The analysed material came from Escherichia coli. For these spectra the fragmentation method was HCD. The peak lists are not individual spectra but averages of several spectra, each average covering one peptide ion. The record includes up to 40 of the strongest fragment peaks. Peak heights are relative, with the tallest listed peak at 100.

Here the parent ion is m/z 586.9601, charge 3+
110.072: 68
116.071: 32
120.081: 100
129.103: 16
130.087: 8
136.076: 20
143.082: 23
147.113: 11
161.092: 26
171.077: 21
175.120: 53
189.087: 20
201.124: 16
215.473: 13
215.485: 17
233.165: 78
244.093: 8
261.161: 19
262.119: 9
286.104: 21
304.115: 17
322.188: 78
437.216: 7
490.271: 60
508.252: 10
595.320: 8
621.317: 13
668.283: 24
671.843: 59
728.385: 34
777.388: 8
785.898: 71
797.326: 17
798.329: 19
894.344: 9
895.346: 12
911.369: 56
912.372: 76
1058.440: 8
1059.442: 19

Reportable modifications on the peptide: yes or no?
The answer is no.

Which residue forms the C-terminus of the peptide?
R (arginine).

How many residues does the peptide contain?
It has 14 residues.

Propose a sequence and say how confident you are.
STDITFDIRDEYKR [near certain]

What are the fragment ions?
175.120 → y1
595.320 → y4
490.271 → y7^2
621.317 → y9^2
671.843 → y10^2
728.385 → y11^2
785.898 → y12^2
189.087 → b2
304.115 → b3
777.388 → y12-NH3^2
171.077 → b2-H2O
286.104 → b3-H2O
161.092 → a2
120.081 → Imm-F
136.076 → Imm-Y

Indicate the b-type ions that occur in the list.
b2 and b3.

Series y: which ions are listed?
y1, y4, y7, y9, y10, y11 and y12.